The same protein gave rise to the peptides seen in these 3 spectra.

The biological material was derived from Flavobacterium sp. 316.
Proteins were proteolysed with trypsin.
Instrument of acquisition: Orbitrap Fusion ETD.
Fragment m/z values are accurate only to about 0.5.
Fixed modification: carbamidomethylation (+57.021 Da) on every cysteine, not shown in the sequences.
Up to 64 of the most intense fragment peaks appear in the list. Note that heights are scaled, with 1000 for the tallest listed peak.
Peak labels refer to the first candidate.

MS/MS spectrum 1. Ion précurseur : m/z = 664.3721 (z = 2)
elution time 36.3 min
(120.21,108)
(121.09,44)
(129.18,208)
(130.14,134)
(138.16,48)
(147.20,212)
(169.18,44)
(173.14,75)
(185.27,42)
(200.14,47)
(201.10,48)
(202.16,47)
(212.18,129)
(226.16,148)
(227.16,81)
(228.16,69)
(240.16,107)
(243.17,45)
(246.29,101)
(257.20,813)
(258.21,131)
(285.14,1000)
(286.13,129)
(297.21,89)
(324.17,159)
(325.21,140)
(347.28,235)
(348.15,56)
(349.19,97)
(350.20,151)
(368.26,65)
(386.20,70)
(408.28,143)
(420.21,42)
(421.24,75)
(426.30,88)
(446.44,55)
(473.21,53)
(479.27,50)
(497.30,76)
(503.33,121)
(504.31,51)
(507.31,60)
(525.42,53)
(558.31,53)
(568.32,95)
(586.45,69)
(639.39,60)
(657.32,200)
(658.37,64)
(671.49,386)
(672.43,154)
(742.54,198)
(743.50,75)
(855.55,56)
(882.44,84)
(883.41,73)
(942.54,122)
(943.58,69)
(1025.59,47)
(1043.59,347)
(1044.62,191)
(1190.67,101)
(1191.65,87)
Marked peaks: 147.20 -> y1 | 246.29 -> y2 | 347.28 -> y3 | 446.44 -> y4 | 503.33 -> y5 | 671.49 -> y7 | 742.54 -> y8 | 855.55 -> y9 | 942.54 -> y10 | 1043.59 -> y11 | 1190.67 -> y12 | 285.14 -> b2 | 386.20 -> b3 | 473.21 -> b4 | 586.45 -> b5 | 657.32 -> b6 | 882.44 -> b9 | 129.18 -> y1-H2O | 1025.59 -> y11-H2O | 368.26 -> b3-H2O | 568.32 -> b5-H2O | 639.39 -> b6-H2O | 257.20 -> a2 | 558.31 -> a5 | 120.21 -> F immonium | 504.31 -> y5 M+1 | 658.37 -> b6 M+1 | 672.43 -> y7 M+1 | 743.50 -> y8 M+1 | 943.58 -> y10 M+1 | 1044.62 -> y11 M+1 | 1191.65 -> y12 M+1
Candidate peptides: {"HFTSLAPAGVTVK": "confident"}

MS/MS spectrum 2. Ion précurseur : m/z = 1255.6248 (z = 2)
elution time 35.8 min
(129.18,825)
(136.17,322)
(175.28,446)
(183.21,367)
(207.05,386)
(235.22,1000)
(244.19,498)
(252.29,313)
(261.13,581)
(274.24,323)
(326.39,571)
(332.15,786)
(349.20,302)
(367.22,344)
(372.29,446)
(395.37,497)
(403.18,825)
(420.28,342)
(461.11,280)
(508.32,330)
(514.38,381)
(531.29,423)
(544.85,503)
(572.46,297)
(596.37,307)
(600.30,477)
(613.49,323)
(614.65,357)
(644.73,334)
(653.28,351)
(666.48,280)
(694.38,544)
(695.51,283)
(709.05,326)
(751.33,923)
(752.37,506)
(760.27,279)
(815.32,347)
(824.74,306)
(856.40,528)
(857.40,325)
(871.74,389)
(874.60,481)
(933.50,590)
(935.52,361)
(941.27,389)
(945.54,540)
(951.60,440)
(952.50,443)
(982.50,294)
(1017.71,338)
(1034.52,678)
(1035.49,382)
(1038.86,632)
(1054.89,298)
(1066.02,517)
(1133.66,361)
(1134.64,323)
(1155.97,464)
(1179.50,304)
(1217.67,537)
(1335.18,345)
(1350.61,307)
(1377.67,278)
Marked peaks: 261.13 -> y2 | 332.15 -> y3 | 403.18 -> y4 | 531.29 -> y5 | 694.38 -> y6 | 751.33 -> y7 | 951.60 -> y9 | 1179.50 -> y11 | 1377.67 -> y13 | 572.46 -> b5 | 1034.52 -> b10 | 1133.66 -> b11 | 666.48 -> b13^2 | 1054.89 -> b20^2 | 136.17 -> Y immonium | 695.51 -> y6 M+1 | 752.37 -> y7 M+1 | 1035.49 -> b10 M+1 | 1134.64 -> b11 M+1
Candidate peptides: {"VTPHHGGQGYVTPIDSIGYQAANK": "confident"}

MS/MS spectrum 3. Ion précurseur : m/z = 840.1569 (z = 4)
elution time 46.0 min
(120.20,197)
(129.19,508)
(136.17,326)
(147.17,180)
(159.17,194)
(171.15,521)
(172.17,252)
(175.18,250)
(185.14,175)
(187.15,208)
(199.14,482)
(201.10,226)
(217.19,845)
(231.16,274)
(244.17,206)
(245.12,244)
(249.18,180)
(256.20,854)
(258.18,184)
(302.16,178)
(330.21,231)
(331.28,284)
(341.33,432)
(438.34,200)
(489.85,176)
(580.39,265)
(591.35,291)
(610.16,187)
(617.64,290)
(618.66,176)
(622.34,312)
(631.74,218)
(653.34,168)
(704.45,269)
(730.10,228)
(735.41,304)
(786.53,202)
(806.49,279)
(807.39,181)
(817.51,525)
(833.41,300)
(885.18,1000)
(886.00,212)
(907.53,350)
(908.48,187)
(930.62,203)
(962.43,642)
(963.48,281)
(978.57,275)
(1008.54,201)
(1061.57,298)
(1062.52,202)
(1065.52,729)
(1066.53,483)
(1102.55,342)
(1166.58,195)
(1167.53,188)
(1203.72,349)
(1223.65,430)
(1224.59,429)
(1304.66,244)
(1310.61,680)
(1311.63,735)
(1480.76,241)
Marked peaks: 175.18 -> y1 | 591.35 -> y5 | 704.45 -> y6 | 833.41 -> y7 | 962.43 -> y8 | 1061.57 -> y9 | 1304.66 -> y11 | 885.18 -> y15^2 | 245.12 -> b2 | 653.34 -> b6 | 631.74 -> b11^2 | 786.53 -> b14-H2O^2 | 217.19 -> a2 | 120.20 -> F immonium | 136.17 -> Y immonium | 963.48 -> y8 M+1 | 1062.52 -> y9 M+1
Candidate peptides: {"MIASLHDENNHITIPGFYDKVEELSAEER": "confident"}

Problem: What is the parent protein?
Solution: Acetylornithine deacetylase/Succinyl-diaminopimelate desuccinylase (BB050_01256, A0A1G5B7J1, Flavobacterium anhuiense).

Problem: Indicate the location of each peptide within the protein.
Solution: MIASLHDENNHITIPGFYDKVEELSAEER (236-264), HFTSLAPAGVTVK (350-362), VTPHHGGQGYVTPIDSIGYQAANK (363-386).

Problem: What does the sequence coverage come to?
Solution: Sequence coverage: 66/462 residues, 14%.